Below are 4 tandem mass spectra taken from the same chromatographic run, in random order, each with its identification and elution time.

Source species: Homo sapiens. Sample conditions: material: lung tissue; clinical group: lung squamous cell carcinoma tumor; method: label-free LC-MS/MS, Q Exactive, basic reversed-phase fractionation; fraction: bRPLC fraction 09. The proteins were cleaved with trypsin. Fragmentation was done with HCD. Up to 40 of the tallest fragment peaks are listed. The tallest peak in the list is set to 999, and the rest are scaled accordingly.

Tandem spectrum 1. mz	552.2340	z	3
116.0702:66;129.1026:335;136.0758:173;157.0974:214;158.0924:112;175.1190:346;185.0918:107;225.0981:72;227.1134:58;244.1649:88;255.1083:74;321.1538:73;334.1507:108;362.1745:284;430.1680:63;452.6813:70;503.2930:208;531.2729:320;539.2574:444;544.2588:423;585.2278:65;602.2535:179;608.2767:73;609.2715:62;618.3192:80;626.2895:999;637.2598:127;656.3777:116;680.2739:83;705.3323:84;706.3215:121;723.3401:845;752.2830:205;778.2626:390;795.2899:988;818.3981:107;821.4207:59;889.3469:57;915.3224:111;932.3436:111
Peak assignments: 136.0758 Y immonium | 157.0974 internal PS-CO | 158.0924 y1-NH3 | 175.1190 y1 | 185.0918 internal PS | 321.1538 y2-NH3 | 362.1745 y7(2+) | 430.1680 b3 | 539.2574 y5 | 608.2767 y6-H2O | 626.2895 y6 | 705.3323 y7-H2O | 706.3215 y7-NH3 | 723.3401 y7 | 778.2626 b6-NH3 | 795.2899 b6 | 915.3224 b7-NH3 | 932.3436 b7
First choice: (carb)-DRDYSDHPSGGSYR
Reliability: 0.99
tR = 16.6 min

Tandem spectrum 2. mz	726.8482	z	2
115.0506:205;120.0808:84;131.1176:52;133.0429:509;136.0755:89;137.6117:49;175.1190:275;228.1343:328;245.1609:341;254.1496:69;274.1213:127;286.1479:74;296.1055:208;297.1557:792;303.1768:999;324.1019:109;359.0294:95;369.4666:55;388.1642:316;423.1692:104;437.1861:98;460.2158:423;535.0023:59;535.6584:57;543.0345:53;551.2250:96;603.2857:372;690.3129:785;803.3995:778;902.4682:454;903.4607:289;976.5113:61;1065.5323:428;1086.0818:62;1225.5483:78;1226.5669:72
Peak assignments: 115.0506 b1 | 133.0429 C(cam) immonium | 136.0755 Y immonium | 175.1190 y1 | 228.1343 b2 | 274.1213 internal LC(cam) | 286.1479 y2-NH3 | 296.1055 internal C(cam)Y-CO | 303.1768 y2 | 324.1019 internal C(cam)Y | 388.1642 b3 | 423.1692 internal C(cam)YV | 437.1861 internal LC(cam)Y | 551.2250 b4 | 603.2857 y5 | 690.3129 y6 | 803.3995 y7 | 902.4682 y8 | 1065.5323 y9
First choice: (carb)-ALC(cam)YVISGQDQR
Reliability: 0.99
tR = 50.5 min

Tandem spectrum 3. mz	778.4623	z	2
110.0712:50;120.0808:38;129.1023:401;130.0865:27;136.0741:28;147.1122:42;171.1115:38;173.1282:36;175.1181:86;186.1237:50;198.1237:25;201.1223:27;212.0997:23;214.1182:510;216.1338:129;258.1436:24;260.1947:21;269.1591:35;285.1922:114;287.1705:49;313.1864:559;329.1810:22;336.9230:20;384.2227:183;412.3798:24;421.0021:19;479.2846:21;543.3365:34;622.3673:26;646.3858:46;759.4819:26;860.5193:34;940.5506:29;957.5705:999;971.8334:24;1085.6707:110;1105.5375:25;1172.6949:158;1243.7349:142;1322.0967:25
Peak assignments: 171.1115 internal VA | 173.1282 internal LS-CO | 175.1181 y1 | 186.1237 a2 | 198.1237 internal SK-H2O | 201.1223 internal LS | 214.1182 b2 | 216.1338 internal SK | 258.1436 internal VAS | 269.1591 internal ASK-H2O | 285.1922 a3 | 287.1705 internal ASK | 313.1864 b3 | 384.2227 b4 | 479.2846 y9(2+) | 543.3365 y10(2+) | 622.3673 y12(2+) | 646.3858 y6 | 860.5193 y8 | 940.5506 y9-NH3 | 957.5705 y9 | 1085.6707 y10 | 1172.6949 y11 | 1243.7349 y12
First choice: (carb)-GLVASKPTLATLSVR
Reliability: 0.99
tR = 35.8 min

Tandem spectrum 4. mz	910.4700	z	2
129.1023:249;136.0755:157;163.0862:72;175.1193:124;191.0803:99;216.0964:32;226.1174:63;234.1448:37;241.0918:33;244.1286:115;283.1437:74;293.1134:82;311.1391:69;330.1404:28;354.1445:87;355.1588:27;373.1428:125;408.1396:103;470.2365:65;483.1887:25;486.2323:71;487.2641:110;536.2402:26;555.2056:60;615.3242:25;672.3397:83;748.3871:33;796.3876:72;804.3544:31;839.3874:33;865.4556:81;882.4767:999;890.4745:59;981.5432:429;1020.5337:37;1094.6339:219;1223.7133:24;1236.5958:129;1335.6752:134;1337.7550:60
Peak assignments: 136.0755 Y immonium | 163.0862 a1 | 175.1193 y1 | 191.0803 b1 | 216.0964 internal SQ | 226.1174 internal QP | 244.1286 internal DK | 293.1134 internal YE | 354.1445 b2 | 408.1396 internal YED | 470.2365 y4-NH3 | 483.1887 b3 | 487.2641 y4 | 615.3242 y5 | 672.3397 y6 | 839.3874 b6 | 865.4556 y8-NH3 | 882.4767 y8 | 981.5432 y9 | 1094.6339 y10 | 1337.7550 y12
First choice: (carb)-FYEDKIVPIGQPSQR
Reliability: 0.99
tR = 41.7 min